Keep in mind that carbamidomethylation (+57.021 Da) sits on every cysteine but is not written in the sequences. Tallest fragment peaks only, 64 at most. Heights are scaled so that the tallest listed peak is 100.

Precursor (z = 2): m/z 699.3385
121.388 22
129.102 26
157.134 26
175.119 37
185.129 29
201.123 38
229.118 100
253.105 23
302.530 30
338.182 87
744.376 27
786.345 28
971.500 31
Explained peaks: {"175.119": "y1", "338.182": "y2", "786.345": "y6", "229.118": "b2", "201.123": "a2", "157.134": "internal LA-28", "185.129": "internal LA"}
Possible peptides:
#1 VELAAQGEFDYR (prob. 0.90)
Modified residues: none | Precursor mass error: +0.1 ppm | Residues whose order the peaks leave open: V1-E2, L3-Q6, G7-D10

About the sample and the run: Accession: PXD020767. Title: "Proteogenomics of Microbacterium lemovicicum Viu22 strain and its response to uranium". Sample source (organism): Microbacterium sp. LEw-1055. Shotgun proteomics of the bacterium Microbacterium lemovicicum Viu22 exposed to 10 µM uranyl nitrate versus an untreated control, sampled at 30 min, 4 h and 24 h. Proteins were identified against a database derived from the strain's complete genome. Conditions of this sample: strain: Viu22. The protease used was trypsin. MS instrument: Q Exactive HF.